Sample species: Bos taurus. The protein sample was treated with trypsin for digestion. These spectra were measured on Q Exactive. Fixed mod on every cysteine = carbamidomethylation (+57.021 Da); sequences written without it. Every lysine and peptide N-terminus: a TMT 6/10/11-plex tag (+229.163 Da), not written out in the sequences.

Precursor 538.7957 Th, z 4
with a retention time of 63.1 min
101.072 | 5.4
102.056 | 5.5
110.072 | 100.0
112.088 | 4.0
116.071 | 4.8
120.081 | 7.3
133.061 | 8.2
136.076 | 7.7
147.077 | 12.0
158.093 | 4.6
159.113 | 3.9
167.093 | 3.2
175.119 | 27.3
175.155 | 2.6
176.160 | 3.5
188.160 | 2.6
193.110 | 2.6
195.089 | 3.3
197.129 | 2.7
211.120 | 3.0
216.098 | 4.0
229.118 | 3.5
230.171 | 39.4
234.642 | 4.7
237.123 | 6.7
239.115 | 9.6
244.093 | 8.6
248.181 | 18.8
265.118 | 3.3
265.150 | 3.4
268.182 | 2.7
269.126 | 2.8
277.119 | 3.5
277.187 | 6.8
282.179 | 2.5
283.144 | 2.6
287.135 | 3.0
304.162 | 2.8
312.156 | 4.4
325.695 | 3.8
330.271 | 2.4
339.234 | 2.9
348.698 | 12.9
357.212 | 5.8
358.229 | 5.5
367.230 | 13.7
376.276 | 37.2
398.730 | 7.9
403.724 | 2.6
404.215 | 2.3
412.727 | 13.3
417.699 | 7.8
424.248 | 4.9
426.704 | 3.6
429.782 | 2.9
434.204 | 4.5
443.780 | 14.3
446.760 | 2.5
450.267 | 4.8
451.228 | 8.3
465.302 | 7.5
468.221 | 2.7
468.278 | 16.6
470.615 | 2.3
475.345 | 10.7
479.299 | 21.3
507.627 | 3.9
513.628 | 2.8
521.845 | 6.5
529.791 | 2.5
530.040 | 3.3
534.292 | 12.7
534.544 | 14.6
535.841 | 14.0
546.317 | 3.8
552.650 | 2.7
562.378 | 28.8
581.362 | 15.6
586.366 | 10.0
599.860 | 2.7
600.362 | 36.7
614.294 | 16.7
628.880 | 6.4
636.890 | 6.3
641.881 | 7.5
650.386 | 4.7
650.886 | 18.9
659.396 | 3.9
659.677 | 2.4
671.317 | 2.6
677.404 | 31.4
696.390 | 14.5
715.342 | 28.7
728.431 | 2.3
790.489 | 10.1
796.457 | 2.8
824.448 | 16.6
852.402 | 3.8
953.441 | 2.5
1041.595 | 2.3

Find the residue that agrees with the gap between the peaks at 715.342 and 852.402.
Subtraction gives 137.060, which matches the residue mass of histidine (H) (137.059).

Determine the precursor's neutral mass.
The neutral mass is 2151.154 Da, from (m/z − 1.00728) × 4.

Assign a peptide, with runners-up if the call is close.
1. QNGKALETHTYFER (high)

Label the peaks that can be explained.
{"101.072": "imm Q", "102.056": "imm E", "110.072": "imm H", "112.088": "imm R-NH3", "120.081": "imm F", "136.076": "imm Y", "158.093": "y1-NH3", "175.119": "y1", "211.120": "internal TH-CO", "230.171": "whole tag", "237.123": "internal TY-CO", "239.115": "internal TH", "265.118": "internal TY", "277.119": "internal FE", "287.135": "y2-NH3", "304.162": "y2", "358.229": "b1", "417.699": "y6-H2O^2", "426.704": "y6^2", "434.204": "y3-NH3", "443.780": "b4^2", "451.228": "y3", "468.221": "y7-H2O^2", "479.299": "b5^2", "513.628": "b10^3", "534.292": "p-H2O^4", "534.544": "p-NH3^4", "535.841": "b6^2", "600.362": "b7^2", "614.294": "y4", "641.881": "b8-H2O^2", "650.886": "b8^2", "715.342": "y5", "852.402": "y6", "953.441": "y7"}